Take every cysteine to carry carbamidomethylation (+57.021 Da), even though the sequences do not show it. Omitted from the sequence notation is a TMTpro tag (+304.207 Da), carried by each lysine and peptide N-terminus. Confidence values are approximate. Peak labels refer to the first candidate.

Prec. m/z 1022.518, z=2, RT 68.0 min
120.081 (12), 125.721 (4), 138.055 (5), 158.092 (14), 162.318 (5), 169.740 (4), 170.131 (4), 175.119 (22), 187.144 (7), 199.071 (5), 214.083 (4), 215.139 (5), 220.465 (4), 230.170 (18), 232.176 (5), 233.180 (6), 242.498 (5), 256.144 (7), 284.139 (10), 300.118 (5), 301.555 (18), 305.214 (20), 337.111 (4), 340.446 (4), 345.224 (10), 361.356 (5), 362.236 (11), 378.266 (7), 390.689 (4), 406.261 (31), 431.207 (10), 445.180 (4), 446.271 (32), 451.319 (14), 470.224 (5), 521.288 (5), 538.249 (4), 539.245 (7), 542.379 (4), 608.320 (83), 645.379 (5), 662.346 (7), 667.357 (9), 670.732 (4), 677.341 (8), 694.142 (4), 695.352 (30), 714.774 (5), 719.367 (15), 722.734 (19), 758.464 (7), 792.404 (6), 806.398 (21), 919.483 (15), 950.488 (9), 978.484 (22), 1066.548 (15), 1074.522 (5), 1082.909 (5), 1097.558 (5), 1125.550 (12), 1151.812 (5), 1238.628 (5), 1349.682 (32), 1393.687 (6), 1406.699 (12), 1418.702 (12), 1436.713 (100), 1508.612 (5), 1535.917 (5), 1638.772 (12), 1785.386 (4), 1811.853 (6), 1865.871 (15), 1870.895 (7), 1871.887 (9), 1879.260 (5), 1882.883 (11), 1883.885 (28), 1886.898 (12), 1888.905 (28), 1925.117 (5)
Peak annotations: y1+ +R = 175.119 | y3+ +LG = 345.224 | y4+ +T = 446.271 | y6+ +SE = 662.346 | y7+ +G = 719.367 | y8+ +S = 806.398 | y9+ +L = 919.483 | y10+ +F = 1066.548 | y12+ +PW = 1349.682 | y13+ +S = 1436.713 | y15+ +SD = 1638.772 | b1+ +T = 406.261 | b3+ +SD = 608.320 | b4+ +S = 695.352 | b5+ +P = 792.404 | b6+ +W = 978.484 | b7+ +F = 1125.550 | b8+ +L = 1238.628 | y1-NH3+ = 158.092 | y13-H2O+ = 1418.702 | b4-H2O+ = 677.341 | a1+ = 378.266 | a4+ = 667.357 | a6+ = 950.488 | a7+ = 1097.558 | TL-CO internal = 187.144 | TL internal = 215.139 | PW-CO internal = 256.144 | PW internal = 284.139 | DSP internal = 300.118 | PWF internal = 431.207 | imm(F) = 120.081 | cleaved tag = 305.214
Leading candidate: TSDSPWFLSGSETLGR
Est. probability: 0.99
Matched intensity: 62%; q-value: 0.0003; Organism: Rattus norvegicus; Precursor neutral mass: 2043.021 Da

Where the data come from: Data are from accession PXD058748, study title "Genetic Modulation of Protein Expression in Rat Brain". The biological source of the sample is Rattus norvegicus. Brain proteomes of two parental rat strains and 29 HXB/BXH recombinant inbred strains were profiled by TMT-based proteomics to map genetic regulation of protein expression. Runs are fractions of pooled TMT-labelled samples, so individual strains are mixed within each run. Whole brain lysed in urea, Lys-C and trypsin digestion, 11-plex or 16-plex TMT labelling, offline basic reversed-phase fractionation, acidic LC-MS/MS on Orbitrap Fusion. Protease: trypsin. Note that the data were acquired on Orbitrap Fusion with HCD fragmentation.